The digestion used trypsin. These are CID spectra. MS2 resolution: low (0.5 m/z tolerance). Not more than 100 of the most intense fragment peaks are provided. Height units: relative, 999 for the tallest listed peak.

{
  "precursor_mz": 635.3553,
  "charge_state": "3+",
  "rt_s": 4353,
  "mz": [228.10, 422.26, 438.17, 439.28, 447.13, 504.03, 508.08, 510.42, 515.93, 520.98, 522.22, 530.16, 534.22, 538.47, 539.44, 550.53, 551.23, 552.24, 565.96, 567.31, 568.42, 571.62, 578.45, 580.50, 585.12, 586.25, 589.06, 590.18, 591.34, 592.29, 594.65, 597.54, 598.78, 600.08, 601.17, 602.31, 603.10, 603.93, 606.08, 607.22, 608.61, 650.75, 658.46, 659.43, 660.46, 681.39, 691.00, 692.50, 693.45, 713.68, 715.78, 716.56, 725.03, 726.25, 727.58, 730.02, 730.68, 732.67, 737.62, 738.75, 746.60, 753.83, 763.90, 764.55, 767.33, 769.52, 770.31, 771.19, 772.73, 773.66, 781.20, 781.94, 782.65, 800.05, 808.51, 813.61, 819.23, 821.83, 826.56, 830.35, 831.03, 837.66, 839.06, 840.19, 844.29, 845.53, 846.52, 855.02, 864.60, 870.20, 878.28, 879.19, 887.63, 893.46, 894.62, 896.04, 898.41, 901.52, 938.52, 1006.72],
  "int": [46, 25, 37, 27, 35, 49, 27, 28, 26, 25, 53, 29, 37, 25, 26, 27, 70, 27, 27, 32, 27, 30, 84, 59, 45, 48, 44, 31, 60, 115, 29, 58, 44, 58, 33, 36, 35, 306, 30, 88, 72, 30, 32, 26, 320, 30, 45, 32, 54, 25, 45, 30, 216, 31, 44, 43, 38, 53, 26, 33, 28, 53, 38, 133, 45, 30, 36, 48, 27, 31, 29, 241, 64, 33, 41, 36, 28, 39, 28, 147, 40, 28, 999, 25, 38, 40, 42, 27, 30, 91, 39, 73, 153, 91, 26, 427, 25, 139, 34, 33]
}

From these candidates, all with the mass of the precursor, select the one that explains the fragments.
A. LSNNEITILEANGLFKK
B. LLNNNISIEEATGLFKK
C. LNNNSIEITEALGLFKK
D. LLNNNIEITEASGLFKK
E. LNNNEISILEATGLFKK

Answer E: LNNNEISILEATGLFKK. A count of matched b and y ions gives 8 for A, 13 for B, 12 for C, 7 for D and 18 for E.

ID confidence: high, 99%
Assigned peaks:
ion	m/z
y_15(2+)	839.06
y_16(2+)	896.04
y_12(2+)	660.46
y_11(2+)	603.93
y_14(2+)	781.94
y_13(2+)	725.03
y_15-H2O(2+) or y_15-NH3(2+)	830.35
y_7	764.55
y_5	592.29
y_8	893.46
y_6	693.45
b_2	228.10
y_8 13C	894.62
b_8	898.41
y_3	422.26